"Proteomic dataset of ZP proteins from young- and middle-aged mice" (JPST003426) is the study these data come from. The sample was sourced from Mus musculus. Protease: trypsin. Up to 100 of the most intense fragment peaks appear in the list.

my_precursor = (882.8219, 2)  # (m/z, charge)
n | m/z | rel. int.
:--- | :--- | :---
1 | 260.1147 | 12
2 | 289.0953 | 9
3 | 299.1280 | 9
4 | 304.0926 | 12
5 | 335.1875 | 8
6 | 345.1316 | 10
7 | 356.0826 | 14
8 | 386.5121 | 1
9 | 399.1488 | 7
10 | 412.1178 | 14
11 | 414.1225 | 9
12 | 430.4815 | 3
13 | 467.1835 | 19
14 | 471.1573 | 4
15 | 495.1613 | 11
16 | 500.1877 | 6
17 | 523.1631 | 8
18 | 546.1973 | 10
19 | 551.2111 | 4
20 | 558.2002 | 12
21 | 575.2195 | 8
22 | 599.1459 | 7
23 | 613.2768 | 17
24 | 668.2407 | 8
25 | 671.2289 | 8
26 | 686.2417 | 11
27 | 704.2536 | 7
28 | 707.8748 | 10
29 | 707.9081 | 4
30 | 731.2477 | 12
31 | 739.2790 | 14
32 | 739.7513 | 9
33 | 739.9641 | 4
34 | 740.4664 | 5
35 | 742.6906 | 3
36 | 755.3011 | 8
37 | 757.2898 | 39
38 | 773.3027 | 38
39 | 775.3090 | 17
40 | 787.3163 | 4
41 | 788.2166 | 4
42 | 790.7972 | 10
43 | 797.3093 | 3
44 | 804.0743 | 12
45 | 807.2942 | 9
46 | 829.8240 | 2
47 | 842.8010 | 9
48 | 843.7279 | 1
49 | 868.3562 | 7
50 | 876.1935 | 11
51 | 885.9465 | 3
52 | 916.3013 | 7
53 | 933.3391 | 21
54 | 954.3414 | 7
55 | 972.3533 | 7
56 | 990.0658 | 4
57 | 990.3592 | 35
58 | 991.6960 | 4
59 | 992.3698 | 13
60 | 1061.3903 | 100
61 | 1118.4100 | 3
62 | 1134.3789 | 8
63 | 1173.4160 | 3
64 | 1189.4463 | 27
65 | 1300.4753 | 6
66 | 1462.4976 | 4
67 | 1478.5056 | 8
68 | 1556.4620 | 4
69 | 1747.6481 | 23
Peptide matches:
#1 (cam)-ETC(cam)QQAGC(cam)C(cam)YDSTK | low
#2 E(cam)TC(cam)QQAGC(cam)C(cam)YDSTK | very low
The site of the modification is ambiguous.
Observed mass: 1763.629 Da
Assigned peaks (best match): 335.1875 y3 | 613.2768 y5 | 773.3027 y6 | 933.3391 y7 | 467.1835 y7^2 | 990.3592 y8 | 1061.3903 y9 | 1189.4463 y10 | 739.2790 y12^2 | 704.2536 b5 | 775.3090 b6 | 992.3698 b8 | 755.3011 y6-H2O | 916.3013 y7-NH3 | 972.3533 y8-H2O | 1300.4753 y11-NH3 | 558.2002 b4-H2O | 686.2417 b5-H2O | 757.2898 b6-H2O | 1134.3789 b9-H2O | 289.0953 int. C(cam)Q